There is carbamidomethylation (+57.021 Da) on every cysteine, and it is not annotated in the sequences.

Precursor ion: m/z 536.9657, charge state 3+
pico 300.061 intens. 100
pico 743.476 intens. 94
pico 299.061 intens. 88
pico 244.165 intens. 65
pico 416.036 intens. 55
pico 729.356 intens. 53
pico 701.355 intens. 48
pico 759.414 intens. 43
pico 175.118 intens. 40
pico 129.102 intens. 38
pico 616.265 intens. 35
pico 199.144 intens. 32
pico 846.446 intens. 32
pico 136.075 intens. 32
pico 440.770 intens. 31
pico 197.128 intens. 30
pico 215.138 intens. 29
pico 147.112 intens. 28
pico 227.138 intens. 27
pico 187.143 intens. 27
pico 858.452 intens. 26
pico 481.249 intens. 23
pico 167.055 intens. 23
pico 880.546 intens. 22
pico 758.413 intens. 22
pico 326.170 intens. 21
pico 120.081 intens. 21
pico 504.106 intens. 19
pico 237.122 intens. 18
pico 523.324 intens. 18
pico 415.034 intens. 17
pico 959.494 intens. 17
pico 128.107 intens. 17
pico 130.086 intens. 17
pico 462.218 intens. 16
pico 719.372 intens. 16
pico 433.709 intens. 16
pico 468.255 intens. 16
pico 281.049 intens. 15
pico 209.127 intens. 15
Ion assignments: 175.12 y1, 433.71 b7^2, 440.77 y8^2, 462.22 b8^2, 616.27 b5, 701.36 a6, 729.36 b6, 743.48 y7
Call: RDTENIHGATLLLR [90%]
Backbone bonds with an ion: 5 of 13
Taxon: Mus musculus
Neutral mass: 1607.875 Da
Stretches of unproven order: R1-N5, A9-L13

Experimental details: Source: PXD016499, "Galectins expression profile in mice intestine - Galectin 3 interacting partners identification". This sample is of Mus musculus origin. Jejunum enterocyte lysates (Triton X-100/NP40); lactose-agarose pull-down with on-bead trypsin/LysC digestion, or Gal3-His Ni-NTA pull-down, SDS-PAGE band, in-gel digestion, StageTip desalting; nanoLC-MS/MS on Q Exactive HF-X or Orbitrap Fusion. Protease used: trypsin. Fragmentation technique: HCD.